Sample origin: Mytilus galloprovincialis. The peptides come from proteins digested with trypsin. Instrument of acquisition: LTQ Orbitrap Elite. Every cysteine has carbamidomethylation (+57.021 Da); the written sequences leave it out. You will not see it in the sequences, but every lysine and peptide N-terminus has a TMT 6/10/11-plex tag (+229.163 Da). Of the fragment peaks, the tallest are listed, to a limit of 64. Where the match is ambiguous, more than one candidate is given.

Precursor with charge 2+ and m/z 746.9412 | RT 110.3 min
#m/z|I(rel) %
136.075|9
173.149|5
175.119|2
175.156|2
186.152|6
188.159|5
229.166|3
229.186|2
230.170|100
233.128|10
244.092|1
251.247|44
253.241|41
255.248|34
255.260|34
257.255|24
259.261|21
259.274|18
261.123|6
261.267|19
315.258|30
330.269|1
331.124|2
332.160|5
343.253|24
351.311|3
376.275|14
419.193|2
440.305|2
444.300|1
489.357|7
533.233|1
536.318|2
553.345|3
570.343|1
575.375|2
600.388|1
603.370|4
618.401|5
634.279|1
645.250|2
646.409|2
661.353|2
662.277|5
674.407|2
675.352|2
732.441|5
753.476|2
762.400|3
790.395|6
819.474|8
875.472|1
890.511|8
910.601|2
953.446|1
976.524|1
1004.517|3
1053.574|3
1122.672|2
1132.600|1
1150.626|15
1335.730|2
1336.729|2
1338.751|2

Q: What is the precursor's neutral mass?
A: The m/z less the proton mass (1.00728), all multiplied by 2, is 1491.868 Da.

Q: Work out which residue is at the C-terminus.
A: It is lysine (K).

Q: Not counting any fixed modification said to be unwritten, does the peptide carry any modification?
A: Nope.

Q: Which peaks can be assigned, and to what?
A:
  376.275 y1 +K
  489.357 y2 +I
  618.401 y3 +E
  732.441 y4 +N
  819.474 y5 +S
  890.511 y6 +A
  1053.574 y7 +Y
  1150.626 y8 +P
  343.253 b1 +L
  440.305 b2 +P
  603.370 b3 +Y
  674.407 b4 +A
  875.472 b6 +SN
  1004.517 b7 +E
  600.388 y3-H2O
  315.258 a1
  575.375 a3
  646.409 a4
  976.524 a7
  331.124 internal SNE
  332.160 internal PYA
  419.193 internal PYAS
  533.233 internal PYASN
  662.277 internal PYASNE
  136.075 imm. Y
  230.170 whole tag

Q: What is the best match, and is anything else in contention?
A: LPYASNEIK
Assignment confidence: very strong
Close rivals: n/a
Probably mixed in: LTCGEYYPDKPPIAR, charge 3, m/z 746.74; its peaks: y1 175.119, b2 444.300, y5 553.345, b4 661.353, b5 790.395, y6 910.601, y8 1122.672